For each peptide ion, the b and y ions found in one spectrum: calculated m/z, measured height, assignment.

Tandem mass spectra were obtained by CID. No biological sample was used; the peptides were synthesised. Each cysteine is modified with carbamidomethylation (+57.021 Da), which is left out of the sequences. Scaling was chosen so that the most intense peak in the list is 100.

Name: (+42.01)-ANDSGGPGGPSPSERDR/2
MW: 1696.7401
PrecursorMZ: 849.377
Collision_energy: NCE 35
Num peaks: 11
343.12 1 b3
446.25 1 y3
500.74 2 y9 2+
544.20 1 b6
577.78 3 y11 2+
606.29 4 y12 2+
634.80 6 y13 2+
678.32 100 y14 2+
735.83 2 y15 2+
759.37 2 y6
1523.64 9 b16

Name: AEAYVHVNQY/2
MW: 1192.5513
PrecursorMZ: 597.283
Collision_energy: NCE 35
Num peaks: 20
182.08 9 y1
201.09 28 b2
272.12 18 b3
310.14 13 y2
424.18 10 y3
435.19 13 b4
442.72 6 b8 2+
497.24 26 y8 2+
506.75 100 b9 2+
523.25 6 y4
534.26 14 b5
561.76 3 y9 2+
660.31 29 y5
671.31 14 b6
759.38 27 y6
770.38 22 b7
884.43 37 b8
922.44 24 y7
993.48 54 y8
1012.48 42 b9

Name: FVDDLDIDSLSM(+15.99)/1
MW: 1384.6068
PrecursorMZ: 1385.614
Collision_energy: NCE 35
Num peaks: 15
453.20 2 y4
477.20 4 b4
590.28 10 b5
681.31 11 y6
705.31 20 b6
796.34 10 y7
818.39 46 b7
909.42 6 y8
933.42 34 b8
1020.45 52 b9
1024.45 6 y9
1133.54 100 b10
1139.48 4 y10
1220.57 66 b11
1238.55 6 y11

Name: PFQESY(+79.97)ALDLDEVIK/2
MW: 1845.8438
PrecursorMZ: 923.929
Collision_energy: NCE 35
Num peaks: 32
260.20 2 y2
359.27 10 y3
373.19 13 b3
416.23 1 y7 2+
472.77 7 y8 2+
488.31 24 y4
502.23 33 b4
508.29 7 y9 2+
589.26 15 b5
603.33 52 y5
629.80 8 y10 2+
673.32 7 y11 2+
716.42 46 y6
737.84 14 y12 2+
801.87 33 y13 2+
831.45 100 y7
832.29 35 b6
875.40 67 y14 2+
903.33 96 b7
944.53 33 y8
1015.57 43 y9
1016.41 28 b8
1131.44 47 b9
1244.52 27 b10
1258.60 25 y10
1345.63 59 y11
1359.55 21 b11
1474.67 7 y12
1488.59 11 b12
1587.66 19 b13
1602.73 17 y13
1700.75 23 b14

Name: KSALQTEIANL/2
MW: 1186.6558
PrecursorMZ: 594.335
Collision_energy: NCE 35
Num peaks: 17
246.14 15 y2
317.18 10 y3
400.26 8 b4
430.27 8 y4
436.25 3 b8 2+
471.77 16 b9 2+
528.31 100 b5
559.31 4 y5
629.36 7 b6
660.36 8 y6
758.40 12 b7
788.41 5 y7
871.49 27 b8
901.50 9 y8
942.53 33 b9
972.54 1 y9
1056.57 5 b10

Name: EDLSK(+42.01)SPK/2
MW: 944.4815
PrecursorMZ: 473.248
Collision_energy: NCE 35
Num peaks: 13
147.11 2 y1
245.08 4 b2
351.21 4 y6 2+
351.67 1 b6 2+
358.16 3 b3
408.73 3 y7 2+
445.19 100 b4
501.30 10 y4
588.34 15 y5
701.42 5 y6
702.33 2 b6
799.38 5 b7
816.45 1 y7

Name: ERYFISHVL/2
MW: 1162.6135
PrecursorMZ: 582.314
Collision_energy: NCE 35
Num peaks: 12
231.17 3 y2
368.23 2 y3
449.21 2 b3
455.26 5 y4
467.23 89 b7 2+
516.77 100 b8 2+
517.79 8 y8 2+
568.35 1 y5
596.28 1 b4
709.37 9 b5
796.40 9 b6
933.46 12 b7

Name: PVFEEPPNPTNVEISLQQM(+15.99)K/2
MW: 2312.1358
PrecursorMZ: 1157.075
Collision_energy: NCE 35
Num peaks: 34
473.24 4 b4
550.27 3 y4
602.28 23 b5
603.31 4 y10 2+
663.35 5 y5
699.33 5 b6
702.36 1 y12 2+
750.38 23 y6
796.39 1 b7
807.91 1 y14 2+
856.44 100 y15 2+
863.47 8 y7
910.43 20 b8
920.96 2 y16 2+
985.48 1 y17 2+
992.51 17 y8
1007.48 2 b9
1059.01 12 y18 2+
1091.58 11 y9
1108.53 8 b10
1205.62 6 y10
1222.57 4 b11
1306.67 3 y11
1321.64 9 b12
1403.72 35 y12
1450.68 6 b13
1517.76 4 y13
1563.77 15 b14
1614.82 11 y14
1650.80 3 b15
1711.87 73 y15
1763.89 3 b16
1840.91 5 y16
1891.94 3 b17

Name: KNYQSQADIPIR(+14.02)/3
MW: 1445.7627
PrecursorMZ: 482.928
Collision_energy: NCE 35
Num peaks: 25
200.14 8 y3 2+
256.68 4 y4 2+
302.22 3 y2
311.15 4 b5 2+
314.19 3 y5 2+
349.71 7 y6 2+
375.18 14 b6 2+
399.27 100 y3
406.21 3 b3
410.70 37 b7 2+
413.74 3 y7 2+
457.26 8 y8 2+
468.21 29 b8 2+
512.36 14 y4
524.76 71 b9 2+
534.27 9 b4
573.28 1 b10 2+
621.30 5 b5
627.38 32 y5
629.82 1 b11 2+
698.42 19 y6
749.36 8 b6
820.39 4 b7
935.42 8 b8
1048.51 3 b9

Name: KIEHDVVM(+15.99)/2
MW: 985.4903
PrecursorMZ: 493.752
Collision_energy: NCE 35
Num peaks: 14
166.05 42 y1
242.19 2 b2
265.12 72 y2
361.70 11 b6 2+
364.19 27 y3
371.23 1 b3
373.16 8 y6 2+
411.23 25 b7 2+
429.70 24 y7 2+
616.28 9 y5
623.31 30 b5
722.38 100 b6
745.32 3 y6
821.45 100 b7

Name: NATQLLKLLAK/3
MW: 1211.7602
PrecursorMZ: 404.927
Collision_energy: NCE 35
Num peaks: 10
186.09 8 b2
218.15 1 y2
287.14 3 b3
331.23 2 y3
343.25 4 y6 2+
385.23 3 b7 2+
444.32 4 y4
463.82 7 y8 2+
514.35 100 y9 2+
549.87 12 y10 2+

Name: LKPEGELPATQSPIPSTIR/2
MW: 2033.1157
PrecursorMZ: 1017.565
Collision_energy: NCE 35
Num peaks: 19
573.34 19 y5
634.35 1 y12 2+
654.35 4 b6
767.43 17 b7
783.47 9 y7
870.50 10 y8
896.98 100 y17 2+
935.52 3 b9
961.02 6 y18 2+
998.56 4 y9
1099.61 6 y10
1164.63 3 b11
1170.65 3 y11
1251.66 4 b12
1267.70 61 y12
1380.78 9 y13
1461.79 6 b14
1566.85 4 y15
1792.94 4 y17